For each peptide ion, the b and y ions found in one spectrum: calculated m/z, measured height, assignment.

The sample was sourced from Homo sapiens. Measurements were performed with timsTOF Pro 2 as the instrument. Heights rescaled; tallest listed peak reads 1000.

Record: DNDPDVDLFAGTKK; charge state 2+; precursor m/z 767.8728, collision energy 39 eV
230.08   392 b_2
345.10   294 b_3
433.28   863 y_4
504.31   598 y_5
557.18   333 b_5
651.38   520 y_6
656.25   1000 b_6
764.47   500 y_7
771.28   225 b_7
879.49   441 y_8
884.36   98 b_8
978.56   500 y_9
1093.59   608 y_10
1190.64   108 y_11
1305.67   108 y_12

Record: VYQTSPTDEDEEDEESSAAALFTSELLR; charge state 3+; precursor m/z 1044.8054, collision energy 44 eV
391.20   945 b_3
401.29   255 y_3
492.25   818 b_4
530.33   418 y_4
579.28   182 b_5
617.36   655 y_5
718.41   491 y_6
865.48   727 y_7
978.56   509 y_8
1049.60   873 y_9
1120.64   400 y_10
1191.67   727 y_11
1278.71   455 y_12
1321.09   1000 y_24++
1371.61   836 y_25++

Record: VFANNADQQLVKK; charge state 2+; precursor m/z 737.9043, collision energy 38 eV
374.28   355 y_3
432.22   1000 b_4
615.42   709 y_5
743.48   936 y_6
858.50   323 y_7

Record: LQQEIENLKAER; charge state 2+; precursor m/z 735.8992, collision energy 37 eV
242.15   388 b_2
304.16   624 y_2
370.21   600 b_3
375.20   1000 y_3
499.25   541 b_4
503.29   329 y_4
616.38   153 y_5
730.42   729 y_6
859.46   577 y_7
972.55   129 y_8
1096.60   506 b_9
1101.59   577 y_9
1229.65   553 y_10
1296.68   282 b_11

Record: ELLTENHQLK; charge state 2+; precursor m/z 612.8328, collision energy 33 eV
356.22   389 b_3
388.26   1000 y_3
457.27   667 b_4
525.31   889 y_4
639.36   241 y_5
768.40   852 y_6
869.45   871 y_7
982.53   426 y_8

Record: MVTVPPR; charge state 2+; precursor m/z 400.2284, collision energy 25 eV
272.17   444 y_2
369.22   677 y_3
468.29   519 y_4
569.34   1000 y_5
668.41   519 y_6